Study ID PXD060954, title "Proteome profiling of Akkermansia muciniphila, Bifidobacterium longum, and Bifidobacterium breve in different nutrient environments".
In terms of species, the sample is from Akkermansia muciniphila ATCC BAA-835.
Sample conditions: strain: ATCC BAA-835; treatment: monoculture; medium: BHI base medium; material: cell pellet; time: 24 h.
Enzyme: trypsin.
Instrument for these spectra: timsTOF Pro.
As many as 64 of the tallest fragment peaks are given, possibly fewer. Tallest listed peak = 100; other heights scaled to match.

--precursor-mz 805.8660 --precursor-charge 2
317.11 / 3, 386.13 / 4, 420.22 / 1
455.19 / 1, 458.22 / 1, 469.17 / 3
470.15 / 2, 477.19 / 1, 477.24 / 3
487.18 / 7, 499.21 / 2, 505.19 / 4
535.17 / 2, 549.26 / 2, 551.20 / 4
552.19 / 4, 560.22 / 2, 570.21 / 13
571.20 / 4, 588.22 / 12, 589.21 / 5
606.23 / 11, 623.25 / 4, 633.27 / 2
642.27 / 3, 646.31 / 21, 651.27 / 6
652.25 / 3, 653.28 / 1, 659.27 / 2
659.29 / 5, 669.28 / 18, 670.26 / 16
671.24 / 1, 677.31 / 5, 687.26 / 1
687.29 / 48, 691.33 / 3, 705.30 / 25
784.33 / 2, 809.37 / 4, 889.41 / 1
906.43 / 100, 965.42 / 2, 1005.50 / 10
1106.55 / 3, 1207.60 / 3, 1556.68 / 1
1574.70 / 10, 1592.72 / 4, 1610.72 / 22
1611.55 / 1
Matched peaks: y(4) (420.22) | y(5) +E (549.26) | y(6) +P (646.31) | y(7) +Y (809.37) | y(8) +P (906.43) | y(9) +V (1005.50) | y(10) +T (1106.55) | y(11) +T (1207.60) | y(13)++ +SS (691.33) | b(3) +DNS (317.11) | b(5) +ST (505.19) | b(6) +T (606.23) | b(7) +V (705.30) | b(9) +PY (965.42) | y(8)-NH3 (889.41) | b(4)-H2O (386.13) | b(5)-H2O (487.18) | b(6)-H2O (588.22) | b(6)-NH3 (589.21) | b(7)-H2O (687.29) | a(5) (477.19) | a(7) (677.31) | p (1610.72)
Match: DNSSTTVPYPEGSTR (almost certain, 99%)
PTMs: none
Calculated mass: 1609.7220 Da
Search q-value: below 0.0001
Species: Akkermansia muciniphila
Order taken from the database: D1-N2, G12-R15